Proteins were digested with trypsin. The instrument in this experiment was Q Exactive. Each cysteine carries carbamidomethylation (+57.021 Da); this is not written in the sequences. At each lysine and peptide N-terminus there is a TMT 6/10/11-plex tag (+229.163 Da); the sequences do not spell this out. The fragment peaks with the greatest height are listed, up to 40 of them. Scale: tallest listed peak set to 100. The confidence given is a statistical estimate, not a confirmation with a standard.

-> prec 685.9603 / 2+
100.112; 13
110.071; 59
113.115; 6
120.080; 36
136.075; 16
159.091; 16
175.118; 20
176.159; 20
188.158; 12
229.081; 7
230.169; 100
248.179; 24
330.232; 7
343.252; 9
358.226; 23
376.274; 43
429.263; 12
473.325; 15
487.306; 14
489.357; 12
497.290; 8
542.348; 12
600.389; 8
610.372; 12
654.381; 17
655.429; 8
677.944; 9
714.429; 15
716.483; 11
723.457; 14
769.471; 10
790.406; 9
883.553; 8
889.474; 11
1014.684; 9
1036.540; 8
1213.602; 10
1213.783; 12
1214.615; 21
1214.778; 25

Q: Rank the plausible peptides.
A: QALLNIIK [99%]

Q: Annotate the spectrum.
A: [(230.17, "tag ion"), (330.23, "a1"), (358.23, "b1"), (376.27, "y1"), (429.26, "b2"), (489.36, "y2"), (542.35, "b3"), (655.43, "b4"), (716.48, "y4"), (769.47, "b5")]

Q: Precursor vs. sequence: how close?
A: Theoretical m/z 685.9604; mass error -0.2 ppm.